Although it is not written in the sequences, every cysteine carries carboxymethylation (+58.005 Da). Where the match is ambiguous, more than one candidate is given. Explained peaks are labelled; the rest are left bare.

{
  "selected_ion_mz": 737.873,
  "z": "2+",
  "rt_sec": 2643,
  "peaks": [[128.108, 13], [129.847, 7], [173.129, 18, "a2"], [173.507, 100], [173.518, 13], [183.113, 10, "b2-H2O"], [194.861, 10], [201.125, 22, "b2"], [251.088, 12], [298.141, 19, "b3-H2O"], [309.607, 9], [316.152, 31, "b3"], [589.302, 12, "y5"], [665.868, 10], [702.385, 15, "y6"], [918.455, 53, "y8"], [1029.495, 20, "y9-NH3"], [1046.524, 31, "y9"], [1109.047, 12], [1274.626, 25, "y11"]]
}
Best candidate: VTDLQSELENAQK
Reliability: firm
Elemental formula: C61H103N17O25; Share of listed intensity explained: 58%; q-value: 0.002; Source protein: MYH6_7 (MEDL_36678, A0A8S3SV11); Residues: 1500-1512; Protein's organism: Mytilus edulis; Stretches of unproven order: V1-T2, S6-E7, E9-K13

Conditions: The sample comes from Mytilus edulis. Digested with trypsin. MS used: Orbitrap Fusion.